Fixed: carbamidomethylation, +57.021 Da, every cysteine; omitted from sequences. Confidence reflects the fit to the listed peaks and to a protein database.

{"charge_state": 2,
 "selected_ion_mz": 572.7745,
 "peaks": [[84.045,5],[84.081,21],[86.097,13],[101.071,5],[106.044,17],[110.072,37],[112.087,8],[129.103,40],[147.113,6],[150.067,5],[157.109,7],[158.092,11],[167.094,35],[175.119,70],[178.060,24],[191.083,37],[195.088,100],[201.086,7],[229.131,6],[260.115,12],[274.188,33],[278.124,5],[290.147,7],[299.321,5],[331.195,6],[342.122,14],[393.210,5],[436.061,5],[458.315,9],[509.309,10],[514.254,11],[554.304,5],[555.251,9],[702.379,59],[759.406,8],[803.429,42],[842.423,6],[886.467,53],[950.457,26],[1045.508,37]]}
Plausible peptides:
1. GHM[Oxidation]TPTEVTR	highly likely
Elemental formula: C46H77N15O17S | Monoisotopic mass: 1143.5343 Da | Share of listed intensity explained: 58% | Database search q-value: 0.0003 | Protein: DNA topoisomerase (ATP-hydrolyzing) (gyrB2, A0ABY3YWQ7) | Location: 296-305 | Species: Streptomyces rimosus | Neutral mass: 1143.534 Da
Peak labels: 175.119 y1; 702.379 y6; 803.429 y7; 950.457 y8; 195.088 b2; 342.122 b3; 157.109 y1-H2O; 158.092 y1-NH3; 393.210 y7-H2O²⁺; 886.467 y8-CH4SO; 278.124 b3-CH4SO; 167.094 a2; 84.045 Imm-E-H2O; 110.072 Imm-H; 112.087 Imm-R-NH3

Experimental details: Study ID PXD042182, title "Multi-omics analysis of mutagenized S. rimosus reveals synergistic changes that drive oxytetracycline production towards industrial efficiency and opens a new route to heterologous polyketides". The sample was prepared from Streptomyces rimosus subsp. rimosus. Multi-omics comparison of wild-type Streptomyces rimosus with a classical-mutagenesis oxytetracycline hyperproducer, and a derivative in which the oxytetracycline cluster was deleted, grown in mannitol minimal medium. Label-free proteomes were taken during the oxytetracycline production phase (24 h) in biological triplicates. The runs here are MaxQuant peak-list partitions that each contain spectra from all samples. Glass-bead lysis in ammonium bicarbonate, trifluoroethanol, DTT/iodoacetamide, trypsin digestion, SepPak cleanup; nanoLC C18 67 min gradient on Q Exactive Plus, data-dependent top 10 HCD; MaxQuant label-free quantification. The sample: material: cells. Digestion enzyme: trypsin. Peaks come from MaxQuant's processed lists, in which most multiply charged fragments are given as 1+.